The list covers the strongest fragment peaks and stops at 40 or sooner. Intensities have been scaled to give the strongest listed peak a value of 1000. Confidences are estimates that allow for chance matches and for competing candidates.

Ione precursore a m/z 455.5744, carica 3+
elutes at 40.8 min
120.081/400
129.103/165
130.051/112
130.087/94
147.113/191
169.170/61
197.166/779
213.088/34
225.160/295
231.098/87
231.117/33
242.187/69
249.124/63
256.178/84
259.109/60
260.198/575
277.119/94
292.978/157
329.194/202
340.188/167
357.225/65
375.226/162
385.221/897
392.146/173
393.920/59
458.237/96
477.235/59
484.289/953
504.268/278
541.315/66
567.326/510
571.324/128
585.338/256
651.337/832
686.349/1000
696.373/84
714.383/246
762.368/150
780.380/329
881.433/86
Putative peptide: RVEVTEFEDIK
Confidence: confident
Elemental formula: C60H97N15O21
Monoisotopic mass: 1363.6983 Da
Matched intensity: 69%
Protein: Protein SET (SET, Q01105)
Taxon: Homo sapiens
Residues whose order the peaks leave open: R1-V2
Ions assigned:
  120.081 F immonium
  129.103 y1-H2O
  130.087 y1-NH3
  147.113 y1
  213.088 int(TE-H2O)
  231.098 int(TE)
  242.187 y2-H2O
  249.124 int(EF-CO)
  256.178 b2
  259.109 int(EF-H2O)
  260.198 y2
  277.119 int(EF)
  357.225 a3
  375.226 y3
  385.221 b3
  392.146 int(FED)
  477.235 int(VTEF)
  484.289 b4
  504.268 y4
  567.326 b5-H2O
  585.338 b5
  651.337 y5
  696.373 b6-H2O
  714.383 b6
  762.368 y6-H2O
  780.380 y6
  881.433 y7

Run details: The sample is from Homo sapiens. How were the ions fragmented? By HCD.